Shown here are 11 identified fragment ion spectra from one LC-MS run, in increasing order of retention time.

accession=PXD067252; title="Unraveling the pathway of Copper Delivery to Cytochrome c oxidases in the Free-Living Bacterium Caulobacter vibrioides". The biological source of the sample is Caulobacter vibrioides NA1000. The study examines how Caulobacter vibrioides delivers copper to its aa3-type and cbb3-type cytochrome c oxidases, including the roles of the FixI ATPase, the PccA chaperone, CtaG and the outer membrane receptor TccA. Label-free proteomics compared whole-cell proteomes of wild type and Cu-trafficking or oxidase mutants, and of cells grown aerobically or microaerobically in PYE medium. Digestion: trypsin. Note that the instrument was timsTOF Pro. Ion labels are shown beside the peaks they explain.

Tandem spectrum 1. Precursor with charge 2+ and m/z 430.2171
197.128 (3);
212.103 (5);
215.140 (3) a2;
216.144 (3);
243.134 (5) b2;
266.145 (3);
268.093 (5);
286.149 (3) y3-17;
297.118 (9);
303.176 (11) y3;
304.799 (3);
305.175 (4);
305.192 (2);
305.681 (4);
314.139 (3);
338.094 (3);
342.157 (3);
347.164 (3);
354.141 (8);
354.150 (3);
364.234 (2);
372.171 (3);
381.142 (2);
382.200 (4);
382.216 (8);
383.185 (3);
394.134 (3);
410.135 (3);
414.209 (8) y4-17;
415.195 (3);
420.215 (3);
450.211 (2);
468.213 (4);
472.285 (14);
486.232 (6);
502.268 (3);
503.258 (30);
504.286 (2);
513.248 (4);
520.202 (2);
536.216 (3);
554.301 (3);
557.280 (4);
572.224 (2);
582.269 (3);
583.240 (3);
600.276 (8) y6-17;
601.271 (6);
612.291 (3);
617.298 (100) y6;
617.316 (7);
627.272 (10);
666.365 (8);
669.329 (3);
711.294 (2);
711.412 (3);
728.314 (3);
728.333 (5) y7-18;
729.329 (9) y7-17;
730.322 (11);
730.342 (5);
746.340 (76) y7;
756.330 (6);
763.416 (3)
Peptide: IEADQGAR [90%]
Calculated monoisotopic mass: 858.4195 Da
Species: Bos taurus

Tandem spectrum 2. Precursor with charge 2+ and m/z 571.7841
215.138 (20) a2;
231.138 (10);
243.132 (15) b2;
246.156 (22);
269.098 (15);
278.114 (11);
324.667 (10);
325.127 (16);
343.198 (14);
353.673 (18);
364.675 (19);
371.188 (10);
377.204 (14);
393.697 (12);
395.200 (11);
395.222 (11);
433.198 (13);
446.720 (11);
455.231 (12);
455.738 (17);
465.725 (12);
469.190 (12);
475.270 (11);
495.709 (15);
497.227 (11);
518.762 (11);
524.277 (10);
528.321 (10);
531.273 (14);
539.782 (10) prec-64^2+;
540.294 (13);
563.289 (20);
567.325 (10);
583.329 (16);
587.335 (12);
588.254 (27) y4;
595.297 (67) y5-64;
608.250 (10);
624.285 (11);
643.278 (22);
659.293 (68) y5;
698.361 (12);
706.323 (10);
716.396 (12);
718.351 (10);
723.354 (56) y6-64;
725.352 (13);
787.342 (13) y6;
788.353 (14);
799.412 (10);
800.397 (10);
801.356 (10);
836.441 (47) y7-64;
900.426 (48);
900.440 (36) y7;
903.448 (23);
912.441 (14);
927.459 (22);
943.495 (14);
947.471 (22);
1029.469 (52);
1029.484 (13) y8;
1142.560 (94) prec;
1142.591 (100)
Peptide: LELQAEHM[+15.9949]R [90%]
Calculated monoisotopic mass: 1141.5550 Da
Species: Caulobacter vibrioides

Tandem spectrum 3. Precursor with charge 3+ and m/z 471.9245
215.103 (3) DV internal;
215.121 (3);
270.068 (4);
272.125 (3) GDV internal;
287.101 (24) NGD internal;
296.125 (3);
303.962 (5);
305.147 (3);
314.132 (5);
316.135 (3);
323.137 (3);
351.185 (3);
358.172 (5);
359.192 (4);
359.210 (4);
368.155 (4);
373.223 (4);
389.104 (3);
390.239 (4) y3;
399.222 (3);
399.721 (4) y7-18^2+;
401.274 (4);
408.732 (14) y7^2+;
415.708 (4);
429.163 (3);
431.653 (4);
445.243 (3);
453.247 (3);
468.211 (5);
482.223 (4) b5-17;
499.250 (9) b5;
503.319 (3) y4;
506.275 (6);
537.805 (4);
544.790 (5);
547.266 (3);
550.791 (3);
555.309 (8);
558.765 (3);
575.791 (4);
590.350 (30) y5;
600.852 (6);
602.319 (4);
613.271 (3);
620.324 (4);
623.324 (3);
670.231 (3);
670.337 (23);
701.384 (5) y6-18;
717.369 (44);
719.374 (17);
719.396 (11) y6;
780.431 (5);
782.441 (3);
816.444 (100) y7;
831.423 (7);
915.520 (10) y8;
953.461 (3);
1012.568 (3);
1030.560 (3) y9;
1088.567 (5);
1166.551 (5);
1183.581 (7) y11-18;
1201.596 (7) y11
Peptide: IVNGDVPESLKDK [99%]
Calculated monoisotopic mass: 1412.7511 Da
Species: Caulobacter vibrioides

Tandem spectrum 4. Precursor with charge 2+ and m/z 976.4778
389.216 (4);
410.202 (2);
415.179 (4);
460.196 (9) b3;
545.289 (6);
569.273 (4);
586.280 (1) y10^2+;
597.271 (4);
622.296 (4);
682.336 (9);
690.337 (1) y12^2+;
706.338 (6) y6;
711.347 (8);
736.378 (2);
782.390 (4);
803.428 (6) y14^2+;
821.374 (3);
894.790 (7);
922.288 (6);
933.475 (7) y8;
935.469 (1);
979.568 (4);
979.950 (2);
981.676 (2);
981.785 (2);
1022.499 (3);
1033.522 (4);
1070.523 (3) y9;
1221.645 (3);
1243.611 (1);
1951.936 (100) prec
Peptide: WC[+57.0215]LIHATHINATETER [90%]
Calculated monoisotopic mass: 1950.9370 Da
Species: Caulobacter vibrioides

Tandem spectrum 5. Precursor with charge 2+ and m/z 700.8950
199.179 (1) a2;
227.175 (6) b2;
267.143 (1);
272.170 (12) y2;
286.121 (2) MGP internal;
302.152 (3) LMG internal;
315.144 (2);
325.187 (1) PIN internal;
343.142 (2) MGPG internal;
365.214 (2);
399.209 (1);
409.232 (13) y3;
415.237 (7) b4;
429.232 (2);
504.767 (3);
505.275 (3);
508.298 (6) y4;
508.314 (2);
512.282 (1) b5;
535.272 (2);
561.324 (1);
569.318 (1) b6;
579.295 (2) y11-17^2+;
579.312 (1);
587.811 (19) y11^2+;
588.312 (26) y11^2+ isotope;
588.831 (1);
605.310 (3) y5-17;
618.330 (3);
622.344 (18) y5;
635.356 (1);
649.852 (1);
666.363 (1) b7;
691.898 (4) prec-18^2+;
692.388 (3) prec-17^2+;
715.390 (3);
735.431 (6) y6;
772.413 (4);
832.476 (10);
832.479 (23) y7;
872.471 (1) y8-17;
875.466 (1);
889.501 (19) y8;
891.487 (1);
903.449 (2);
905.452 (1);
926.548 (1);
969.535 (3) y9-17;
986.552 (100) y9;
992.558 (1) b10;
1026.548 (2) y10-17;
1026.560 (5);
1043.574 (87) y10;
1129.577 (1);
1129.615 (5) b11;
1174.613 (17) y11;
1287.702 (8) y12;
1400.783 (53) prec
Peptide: LLMGPGPINVHPR [99%]
Calculated monoisotopic mass: 1399.7758 Da
Species: Caulobacter vibrioides

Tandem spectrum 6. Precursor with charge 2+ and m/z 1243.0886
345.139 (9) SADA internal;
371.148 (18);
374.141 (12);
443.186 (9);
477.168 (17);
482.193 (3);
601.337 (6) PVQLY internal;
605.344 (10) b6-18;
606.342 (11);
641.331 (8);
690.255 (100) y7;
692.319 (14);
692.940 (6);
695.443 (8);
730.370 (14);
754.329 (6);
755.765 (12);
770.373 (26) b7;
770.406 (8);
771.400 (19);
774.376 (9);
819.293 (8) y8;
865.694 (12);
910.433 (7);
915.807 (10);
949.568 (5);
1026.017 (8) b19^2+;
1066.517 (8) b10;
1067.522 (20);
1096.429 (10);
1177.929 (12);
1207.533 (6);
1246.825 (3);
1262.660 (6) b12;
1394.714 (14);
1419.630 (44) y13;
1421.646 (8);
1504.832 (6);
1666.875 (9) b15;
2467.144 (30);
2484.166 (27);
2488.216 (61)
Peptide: HAISTIM[+15.9949]PAQPVQLYEPSADADD [90%]
Calculated monoisotopic mass: 2484.1479 Da
Species: Caulobacter vibrioides

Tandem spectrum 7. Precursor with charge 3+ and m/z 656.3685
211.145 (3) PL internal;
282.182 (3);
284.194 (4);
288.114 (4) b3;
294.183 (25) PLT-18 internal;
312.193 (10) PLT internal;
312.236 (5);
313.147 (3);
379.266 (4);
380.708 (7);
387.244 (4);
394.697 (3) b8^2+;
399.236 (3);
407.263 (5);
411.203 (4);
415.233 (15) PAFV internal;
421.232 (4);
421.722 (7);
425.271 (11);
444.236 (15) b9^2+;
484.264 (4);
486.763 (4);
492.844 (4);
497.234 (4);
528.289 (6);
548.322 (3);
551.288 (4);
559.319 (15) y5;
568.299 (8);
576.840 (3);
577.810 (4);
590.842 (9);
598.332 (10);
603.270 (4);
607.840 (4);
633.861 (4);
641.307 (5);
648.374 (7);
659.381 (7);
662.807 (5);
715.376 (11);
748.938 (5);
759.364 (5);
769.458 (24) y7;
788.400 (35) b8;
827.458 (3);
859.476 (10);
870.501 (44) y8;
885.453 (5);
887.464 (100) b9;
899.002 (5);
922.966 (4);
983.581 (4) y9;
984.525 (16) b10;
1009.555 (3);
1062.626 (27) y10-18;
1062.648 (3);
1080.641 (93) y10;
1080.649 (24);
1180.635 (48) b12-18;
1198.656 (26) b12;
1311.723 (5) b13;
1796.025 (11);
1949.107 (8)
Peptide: TADGKPAFVPLTLPGEVVR [90%]
Calculated monoisotopic mass: 1966.0888 Da
Species: Caulobacter vibrioides

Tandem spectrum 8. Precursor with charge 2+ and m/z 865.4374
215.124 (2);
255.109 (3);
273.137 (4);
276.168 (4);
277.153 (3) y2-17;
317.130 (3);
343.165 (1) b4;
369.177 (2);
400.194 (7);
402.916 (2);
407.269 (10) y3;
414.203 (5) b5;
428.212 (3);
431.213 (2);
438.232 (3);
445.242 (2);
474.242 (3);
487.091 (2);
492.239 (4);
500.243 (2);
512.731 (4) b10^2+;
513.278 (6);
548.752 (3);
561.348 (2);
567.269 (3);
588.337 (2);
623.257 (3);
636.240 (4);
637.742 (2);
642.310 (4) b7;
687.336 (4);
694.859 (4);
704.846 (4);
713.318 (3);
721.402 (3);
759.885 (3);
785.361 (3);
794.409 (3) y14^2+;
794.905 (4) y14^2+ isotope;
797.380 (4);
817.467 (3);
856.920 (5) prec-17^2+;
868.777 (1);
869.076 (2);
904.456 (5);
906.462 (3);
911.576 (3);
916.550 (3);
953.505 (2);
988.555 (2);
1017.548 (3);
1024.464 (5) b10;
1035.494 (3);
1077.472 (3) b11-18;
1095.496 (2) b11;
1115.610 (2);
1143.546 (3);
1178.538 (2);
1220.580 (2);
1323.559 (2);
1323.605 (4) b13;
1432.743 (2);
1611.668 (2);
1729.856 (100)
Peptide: AAAEALDHMNALDLFK [90%]
Calculated monoisotopic mass: 1728.8505 Da
Species: Caulobacter vibrioides

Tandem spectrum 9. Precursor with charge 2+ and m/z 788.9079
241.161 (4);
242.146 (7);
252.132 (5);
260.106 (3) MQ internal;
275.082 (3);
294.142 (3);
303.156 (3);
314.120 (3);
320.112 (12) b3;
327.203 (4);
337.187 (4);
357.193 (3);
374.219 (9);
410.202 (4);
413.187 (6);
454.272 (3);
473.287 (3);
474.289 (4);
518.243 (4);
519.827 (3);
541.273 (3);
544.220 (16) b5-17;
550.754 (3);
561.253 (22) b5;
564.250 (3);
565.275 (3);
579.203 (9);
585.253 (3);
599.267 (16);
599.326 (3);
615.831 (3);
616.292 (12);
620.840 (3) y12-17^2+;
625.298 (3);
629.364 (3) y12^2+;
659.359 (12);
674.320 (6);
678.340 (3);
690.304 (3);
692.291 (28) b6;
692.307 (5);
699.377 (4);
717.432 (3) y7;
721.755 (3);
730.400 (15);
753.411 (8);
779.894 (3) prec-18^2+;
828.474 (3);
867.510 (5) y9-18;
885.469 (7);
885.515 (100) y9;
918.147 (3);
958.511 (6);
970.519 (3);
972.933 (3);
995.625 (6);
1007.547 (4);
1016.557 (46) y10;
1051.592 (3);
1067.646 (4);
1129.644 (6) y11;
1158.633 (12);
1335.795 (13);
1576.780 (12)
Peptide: GMMQLMPATASLVAR [90%]
Calculated monoisotopic mass: 1575.7935 Da
Species: Caulobacter vibrioides

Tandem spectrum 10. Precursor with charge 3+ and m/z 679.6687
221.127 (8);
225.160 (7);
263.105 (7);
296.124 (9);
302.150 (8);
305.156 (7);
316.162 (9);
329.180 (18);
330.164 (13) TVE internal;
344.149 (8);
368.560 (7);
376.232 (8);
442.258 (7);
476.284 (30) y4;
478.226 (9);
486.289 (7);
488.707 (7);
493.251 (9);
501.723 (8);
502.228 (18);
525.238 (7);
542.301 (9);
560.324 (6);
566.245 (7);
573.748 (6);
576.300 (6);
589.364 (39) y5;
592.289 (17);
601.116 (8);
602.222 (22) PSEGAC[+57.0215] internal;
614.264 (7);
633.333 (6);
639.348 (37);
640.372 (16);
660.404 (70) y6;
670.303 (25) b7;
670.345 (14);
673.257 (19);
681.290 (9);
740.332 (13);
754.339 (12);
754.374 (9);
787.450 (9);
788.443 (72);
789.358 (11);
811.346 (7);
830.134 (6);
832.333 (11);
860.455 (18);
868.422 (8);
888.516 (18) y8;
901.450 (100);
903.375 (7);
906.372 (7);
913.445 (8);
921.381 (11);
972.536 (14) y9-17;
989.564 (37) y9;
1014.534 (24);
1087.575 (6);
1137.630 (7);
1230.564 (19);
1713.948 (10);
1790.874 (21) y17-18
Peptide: LDPSEGAC[+57.0215]AFTVEALTVTR [90%]
Calculated monoisotopic mass: 2035.9885 Da
Species: Caulobacter vibrioides
Apparently also in the isolation window: GASGALFDPTFFK, 2+, precursor 679.34. Ions: y4 (542.301) | y5 (639.348) | y6 (754.374) | y7 (901.450) | y8 (1014.534)

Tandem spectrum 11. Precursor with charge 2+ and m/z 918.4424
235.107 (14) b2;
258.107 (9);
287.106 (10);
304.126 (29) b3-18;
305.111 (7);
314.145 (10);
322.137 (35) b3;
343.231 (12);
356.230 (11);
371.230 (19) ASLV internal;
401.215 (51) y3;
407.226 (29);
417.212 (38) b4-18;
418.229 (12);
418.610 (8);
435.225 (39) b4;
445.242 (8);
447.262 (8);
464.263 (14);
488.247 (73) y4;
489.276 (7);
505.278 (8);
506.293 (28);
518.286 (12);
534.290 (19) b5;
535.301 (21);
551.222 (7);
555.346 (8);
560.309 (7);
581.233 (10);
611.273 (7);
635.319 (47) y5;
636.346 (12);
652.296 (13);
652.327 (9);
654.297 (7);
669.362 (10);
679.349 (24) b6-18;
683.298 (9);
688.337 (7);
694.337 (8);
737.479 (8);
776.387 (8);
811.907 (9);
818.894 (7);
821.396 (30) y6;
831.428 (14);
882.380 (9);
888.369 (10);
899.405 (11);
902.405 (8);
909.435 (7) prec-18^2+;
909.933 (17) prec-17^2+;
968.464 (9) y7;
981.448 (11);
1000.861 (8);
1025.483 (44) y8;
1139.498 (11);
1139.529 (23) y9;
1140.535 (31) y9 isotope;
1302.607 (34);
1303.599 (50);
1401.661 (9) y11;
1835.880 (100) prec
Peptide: YASLVYNGFWFSPER [99%]
Calculated monoisotopic mass: 1834.8679 Da
Species: Caulobacter vibrioides